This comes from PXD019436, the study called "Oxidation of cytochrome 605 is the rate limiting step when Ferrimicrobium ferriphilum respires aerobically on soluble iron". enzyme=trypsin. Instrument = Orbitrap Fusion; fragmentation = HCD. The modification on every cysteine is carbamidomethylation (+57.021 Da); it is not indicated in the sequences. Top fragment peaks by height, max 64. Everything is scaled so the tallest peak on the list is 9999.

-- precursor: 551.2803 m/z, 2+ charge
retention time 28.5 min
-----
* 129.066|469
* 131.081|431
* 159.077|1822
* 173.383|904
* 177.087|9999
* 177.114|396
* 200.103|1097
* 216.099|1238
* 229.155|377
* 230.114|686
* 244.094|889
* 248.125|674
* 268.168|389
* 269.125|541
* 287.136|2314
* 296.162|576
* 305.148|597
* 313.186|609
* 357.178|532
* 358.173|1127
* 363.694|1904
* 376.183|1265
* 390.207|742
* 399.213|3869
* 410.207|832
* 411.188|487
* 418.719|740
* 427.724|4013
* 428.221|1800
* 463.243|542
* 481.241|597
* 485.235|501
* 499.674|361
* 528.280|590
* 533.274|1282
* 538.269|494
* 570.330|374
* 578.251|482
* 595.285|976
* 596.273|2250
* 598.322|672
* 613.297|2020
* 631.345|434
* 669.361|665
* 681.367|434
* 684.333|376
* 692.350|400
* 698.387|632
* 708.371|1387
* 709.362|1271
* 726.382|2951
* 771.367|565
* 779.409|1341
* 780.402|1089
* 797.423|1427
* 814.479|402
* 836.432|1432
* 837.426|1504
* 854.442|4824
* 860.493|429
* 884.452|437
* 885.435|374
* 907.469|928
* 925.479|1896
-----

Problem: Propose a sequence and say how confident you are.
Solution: QALDQGLAGASA
Confidence: 0.99

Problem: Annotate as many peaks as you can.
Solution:
* 129.066 = int(AG)
* 159.077 = y2-H2O
* 177.087 = y2
* 200.103 = b2
* 216.099 = int(GAS)
* 230.114 = y3-H2O
* 244.094 = int(DQ)
* 248.125 = y3
* 287.136 = y4-H2O
* 296.162 = b3-NH3
* 305.148 = y4
* 313.186 = b3
* 357.178 = int(LDQ)
* 358.173 = y5-H2O
* 376.183 = y5
* 410.207 = b4-H2O
* 411.188 = b4-NH3
* 428.221 = b4
* 528.280 = y7-H2O
* 538.269 = b5-H2O
* 595.285 = b6-H2O
* 596.273 = b6-NH3
* 613.297 = b6
* 698.387 = a7
* 708.371 = b7-H2O
* 709.362 = b7-NH3
* 726.382 = b7
* 771.367 = y9-H2O
* 779.409 = b8-H2O
* 780.402 = b8-NH3
* 797.423 = b8
* 836.432 = b9-H2O
* 837.426 = b9-NH3
* 854.442 = b9
* 884.452 = y10-H2O
* 885.435 = y10-NH3
* 907.469 = b10-H2O
* 925.479 = b10

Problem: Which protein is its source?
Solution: Uncharacterized protein (FEAC_05030, A0A0D8FX19), residues 28 to 39.

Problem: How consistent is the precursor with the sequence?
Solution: The theoretical m/z is 551.2804, which gives an error of -0.1 ppm.

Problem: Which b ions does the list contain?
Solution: b2, b3, b4, b6, b7, b8, b9 and b10.